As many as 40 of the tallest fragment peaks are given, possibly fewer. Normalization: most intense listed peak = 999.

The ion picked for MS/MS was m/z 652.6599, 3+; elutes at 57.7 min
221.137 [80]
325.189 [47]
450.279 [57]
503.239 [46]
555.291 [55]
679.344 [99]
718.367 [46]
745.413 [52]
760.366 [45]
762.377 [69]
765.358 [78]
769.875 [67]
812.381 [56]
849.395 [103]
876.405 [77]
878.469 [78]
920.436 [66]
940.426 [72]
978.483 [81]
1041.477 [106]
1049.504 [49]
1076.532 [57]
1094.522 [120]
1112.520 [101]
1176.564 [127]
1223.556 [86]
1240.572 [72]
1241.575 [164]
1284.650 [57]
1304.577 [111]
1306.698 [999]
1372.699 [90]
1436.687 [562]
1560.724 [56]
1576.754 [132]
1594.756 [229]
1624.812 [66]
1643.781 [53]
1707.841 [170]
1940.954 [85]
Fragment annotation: y12+ = 1436.687, y14+ = 1594.756, y15+ = 1707.841, y14-H2O+ = 1576.754, y10-CH4SO+ = 1176.564, y8+ = 1041.477, y9+ = 1112.520, y5+ = 679.344, y12-CH4SO+ = 1372.699, y10-NH3+ = 1223.556, p++ = 978.483, y7+ = 940.426, y10+ = 1240.572, y3+ = 450.279, y13-H2O++ = 760.366
Candidate: TFIGTPVQATNM[Oxidation]NDFKR (confident, 99%)
Error: +0.4 ppm
Backbone bonds with an ion: 9 of 16
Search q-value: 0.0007
Taxon: Homo sapiens
Measured neutral mass: 1954.958 Da
Order not fixed by the main ion series: T1-F2, G4-T5, P6-V7, N11-M12, N13-D14, F15-R17

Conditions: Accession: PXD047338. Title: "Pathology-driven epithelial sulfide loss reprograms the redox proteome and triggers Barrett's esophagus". Organism: Homo sapiens. Recorded for this sample: material: esophageal biopsy. The peptides come from proteins digested with trypsin. MS/MS acquired on timsTOF Pro 2.